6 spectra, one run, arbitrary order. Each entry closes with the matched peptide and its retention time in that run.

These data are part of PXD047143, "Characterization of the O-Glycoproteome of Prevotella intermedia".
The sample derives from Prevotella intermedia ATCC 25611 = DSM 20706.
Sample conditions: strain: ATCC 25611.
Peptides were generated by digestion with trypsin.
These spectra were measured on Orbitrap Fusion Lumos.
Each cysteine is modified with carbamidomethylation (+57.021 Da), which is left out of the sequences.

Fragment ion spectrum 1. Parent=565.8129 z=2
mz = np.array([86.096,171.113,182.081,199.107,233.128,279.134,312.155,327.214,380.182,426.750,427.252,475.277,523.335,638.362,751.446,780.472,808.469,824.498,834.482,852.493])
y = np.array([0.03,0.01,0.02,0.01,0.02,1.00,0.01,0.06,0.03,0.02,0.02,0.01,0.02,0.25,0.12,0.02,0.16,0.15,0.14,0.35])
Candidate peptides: {"IGRPVDITPY": "confident, 99%"}
Assignments:
Imm-L/I	86.096
b2+	171.113
y1+	182.081
internal-TP	199.107
y2+	279.134
internal-PVD	312.155
b3+	327.214
y3+	380.182
b8++	426.750
b8++ isotope	427.252
b9++	475.277
b5+	523.335
b6+	638.362
b7+	751.446
a8+	824.498
b8-H2O+	834.482
b8+	852.493
Recorded at 36.6 min

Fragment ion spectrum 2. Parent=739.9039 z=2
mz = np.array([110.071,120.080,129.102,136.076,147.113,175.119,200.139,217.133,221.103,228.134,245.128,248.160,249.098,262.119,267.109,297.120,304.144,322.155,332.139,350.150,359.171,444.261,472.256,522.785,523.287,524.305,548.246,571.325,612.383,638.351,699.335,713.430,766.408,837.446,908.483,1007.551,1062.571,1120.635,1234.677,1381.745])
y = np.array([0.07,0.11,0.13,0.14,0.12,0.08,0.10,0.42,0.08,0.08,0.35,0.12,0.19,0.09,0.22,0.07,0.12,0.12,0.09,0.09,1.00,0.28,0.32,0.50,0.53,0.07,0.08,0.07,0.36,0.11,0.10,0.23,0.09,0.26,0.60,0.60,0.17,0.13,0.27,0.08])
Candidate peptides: {"PFNIVAAQNYITK": "confident, 99%"}
Assignments:
Imm-F	120.080
y1-H2O+	129.102
Imm-Y	136.076
y1+	147.113
internal-NI-CO	200.139
a2+	217.133
internal-NI	228.134
b2+	245.128
y2+	248.160
internal-FN	262.119
b3+	359.171
a4+	444.261
b4+	472.256
y4+	524.305
b5+	571.325
y5+	638.351
y6+	766.408
y7+	837.446
y8+	908.483
y9+	1007.551
y10+	1120.635
y11+	1234.677
y12+	1381.745
Recorded at 43.5 min

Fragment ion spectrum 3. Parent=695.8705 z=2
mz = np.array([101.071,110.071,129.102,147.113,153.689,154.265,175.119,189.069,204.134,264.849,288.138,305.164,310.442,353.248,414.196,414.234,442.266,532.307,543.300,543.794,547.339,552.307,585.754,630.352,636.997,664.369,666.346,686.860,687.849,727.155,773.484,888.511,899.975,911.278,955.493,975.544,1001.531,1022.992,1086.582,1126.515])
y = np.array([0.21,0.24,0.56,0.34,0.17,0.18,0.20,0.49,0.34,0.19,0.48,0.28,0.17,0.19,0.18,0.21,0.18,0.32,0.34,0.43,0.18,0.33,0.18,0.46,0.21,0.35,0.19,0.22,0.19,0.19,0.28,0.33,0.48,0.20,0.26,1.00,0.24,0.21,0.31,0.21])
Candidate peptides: {"MGVQSN[Deamidated]KITQVGK": "confident, 99%"}
Assignments:
Imm-Q	101.071
y1-H2O+	129.102
y1+	147.113
b2+	189.069
y2+	204.134
b3+	288.138
y4-NH3+	414.234
internal-ITQV	442.266
y5+	532.307
y10-H2O++	543.300
y10-NH3++	543.794
y10++	552.307
y12++	630.352
p-H2O++	686.860
y7+	773.484
y8+	888.511
y9+	975.544
y10-NH3+	1086.582
Recorded at 25.9 min

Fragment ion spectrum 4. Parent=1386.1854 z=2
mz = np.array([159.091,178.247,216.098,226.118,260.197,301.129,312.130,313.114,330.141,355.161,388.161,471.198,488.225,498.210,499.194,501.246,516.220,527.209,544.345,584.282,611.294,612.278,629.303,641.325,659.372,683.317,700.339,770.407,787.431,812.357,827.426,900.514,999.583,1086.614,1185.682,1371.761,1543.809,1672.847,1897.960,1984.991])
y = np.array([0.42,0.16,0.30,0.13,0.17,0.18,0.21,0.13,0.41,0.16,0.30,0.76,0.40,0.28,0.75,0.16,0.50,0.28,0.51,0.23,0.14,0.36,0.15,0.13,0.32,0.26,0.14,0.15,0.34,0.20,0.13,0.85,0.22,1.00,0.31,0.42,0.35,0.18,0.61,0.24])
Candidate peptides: {"QSNWIASSPQEGDWVSVLQDGNILK": "confident, 99%"}
Assignments:
Imm-W	159.091
b2+	216.098
internal-PQ	226.118
y2+	260.197
internal-NW	301.129
b3-H2O+	312.130
b3-NH3+	313.114
b3+	330.141
internal-PQE	355.161
internal-SNW	388.161
a4+	488.225
b4-H2O+	498.210
b4-NH3+	499.194
internal-SNWI	501.246
b4+	516.220
internal-PQEGD	527.209
y5+	544.345
b5-H2O+	611.294
b5-NH3+	612.278
b5+	629.303
y6+	659.372
b6-NH3+	683.317
b6+	700.339
y7-NH3+	770.407
y7+	787.431
y8+	900.514
y9+	999.583
y10+	1086.614
y11+	1185.682
y12+	1371.761
y14+	1543.809
y15+	1672.847
y17+	1897.960
y18+	1984.991
Recorded at 56.8 min

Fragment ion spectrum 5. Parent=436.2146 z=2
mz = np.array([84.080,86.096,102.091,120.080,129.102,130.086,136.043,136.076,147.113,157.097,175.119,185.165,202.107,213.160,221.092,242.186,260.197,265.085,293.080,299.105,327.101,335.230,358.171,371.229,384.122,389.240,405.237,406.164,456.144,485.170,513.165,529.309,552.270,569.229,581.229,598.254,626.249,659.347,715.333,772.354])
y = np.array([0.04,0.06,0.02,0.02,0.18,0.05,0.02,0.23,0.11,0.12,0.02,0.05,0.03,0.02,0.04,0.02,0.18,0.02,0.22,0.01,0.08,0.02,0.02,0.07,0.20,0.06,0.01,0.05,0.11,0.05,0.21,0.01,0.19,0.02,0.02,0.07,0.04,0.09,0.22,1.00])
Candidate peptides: {"VGYM[Dioxidation]ELK": "probable, 90%"}
Assignments:
Imm-K-NH3	84.080
Imm-L/I	86.096
a2+	129.102
y1-NH3+	130.086
Imm-Y	136.076
y1+	147.113
b2+	157.097
internal-GY	221.092
y2-H2O+	242.186
y2+	260.197
internal-M[Dioxidation]E-CO	265.085
internal-M[Dioxidation]E	293.080
internal-YM[Dioxidation]-CO	299.105
internal-YM[Dioxidation]	327.101
y5++	358.171
y3-H2O+	371.229
internal-GYM[Dioxidation]	384.122
y3+	389.240
internal-M[Dioxidation]EL	406.164
internal-YM[Dioxidation]E	456.144
internal-GYM[Dioxidation]E	513.165
y4+	552.270
internal-YM[Dioxidation]EL	569.229
y5+	715.333
y6+	772.354
Recorded at 26.2 min

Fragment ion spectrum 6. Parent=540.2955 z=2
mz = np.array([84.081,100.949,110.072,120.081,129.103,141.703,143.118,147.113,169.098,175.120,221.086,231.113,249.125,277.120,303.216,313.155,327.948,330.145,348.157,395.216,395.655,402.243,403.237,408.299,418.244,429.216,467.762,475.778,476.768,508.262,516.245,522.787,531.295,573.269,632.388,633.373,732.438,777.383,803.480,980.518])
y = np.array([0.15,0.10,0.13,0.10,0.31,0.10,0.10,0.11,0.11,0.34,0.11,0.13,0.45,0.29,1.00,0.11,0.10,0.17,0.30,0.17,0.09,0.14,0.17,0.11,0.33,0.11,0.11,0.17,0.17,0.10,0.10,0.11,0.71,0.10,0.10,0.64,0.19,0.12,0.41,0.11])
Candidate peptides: {"EFAVSKN[Deamidated]KR": "confident, 99%"}
Assignments:
Imm-K-NH3	84.081
Imm-F	120.081
y1+	175.120
a2+	249.125
b2+	277.120
y2+	303.216
b3-H2O+	330.145
b3+	348.157
y7++	402.243
y3+	418.244
b4-H2O+	429.216
y8++	475.778
b5-H2O+	516.245
p-H2O++	531.295
y5+	633.373
y6+	732.438
b7+	777.383
y7+	803.480
Recorded at 18.3 min